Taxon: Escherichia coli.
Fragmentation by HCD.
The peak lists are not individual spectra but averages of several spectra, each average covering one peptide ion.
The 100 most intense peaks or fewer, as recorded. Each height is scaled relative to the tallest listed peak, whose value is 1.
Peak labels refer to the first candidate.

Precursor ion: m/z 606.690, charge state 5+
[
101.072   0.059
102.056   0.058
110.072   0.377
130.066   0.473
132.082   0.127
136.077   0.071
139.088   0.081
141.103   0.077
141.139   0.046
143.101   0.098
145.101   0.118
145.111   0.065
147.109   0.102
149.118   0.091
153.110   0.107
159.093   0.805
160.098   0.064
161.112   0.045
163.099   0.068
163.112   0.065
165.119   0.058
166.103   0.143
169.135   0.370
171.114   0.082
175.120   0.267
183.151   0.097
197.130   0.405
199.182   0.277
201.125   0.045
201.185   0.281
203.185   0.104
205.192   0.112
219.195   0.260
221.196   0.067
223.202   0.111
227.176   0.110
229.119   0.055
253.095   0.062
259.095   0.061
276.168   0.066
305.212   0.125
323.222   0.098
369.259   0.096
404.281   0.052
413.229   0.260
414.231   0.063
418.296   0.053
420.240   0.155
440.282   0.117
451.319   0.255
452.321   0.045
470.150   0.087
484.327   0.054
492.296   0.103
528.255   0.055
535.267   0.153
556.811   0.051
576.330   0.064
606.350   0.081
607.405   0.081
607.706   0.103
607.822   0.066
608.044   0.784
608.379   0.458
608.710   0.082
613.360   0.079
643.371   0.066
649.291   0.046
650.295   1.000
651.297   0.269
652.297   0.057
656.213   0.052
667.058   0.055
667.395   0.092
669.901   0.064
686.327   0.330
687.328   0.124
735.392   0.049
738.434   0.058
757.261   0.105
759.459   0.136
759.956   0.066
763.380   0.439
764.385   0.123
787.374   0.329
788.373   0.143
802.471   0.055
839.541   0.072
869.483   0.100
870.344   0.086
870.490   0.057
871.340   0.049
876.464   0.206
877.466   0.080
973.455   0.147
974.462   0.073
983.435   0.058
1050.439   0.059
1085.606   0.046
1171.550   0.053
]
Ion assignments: 175.12 [y1], 276.17 [y2], 413.23 [y3], 528.26 [y4], 686.33 [y6], 787.37 [y7], 973.46 [y8], 1171.55 [y10], 420.24 [b1], 535.27 [b2], 650.30 [b3], 763.38 [b4], 876.46 [b5], 735.39 [a4], 470.15 [internal DHGC[Carbamidomethyl]], 110.07 [immonium H], 159.09 [immonium W], 305.21 [tag ion], 160.10 [immonium W iso1], 414.23 [y3 iso1], 651.30 [b3 iso1], 652.30 [b3 iso2], 687.33 [y6 iso1], 764.39 [b4 iso1], 788.37 [y7 iso1], 877.47 [b5 iso1], 974.46 [y8 iso1]
Best match: [iTRAQ8plex]-DDDILILTADHGC[Carbamidomethyl]DPTWTGTDHTR
Confidence: 99%
Matched intensity: 41%; Cleavages seen: 13 of 23; Taxon: Escherichia coli; Order taken from the database: I6-D14, P15-T16, G19-T20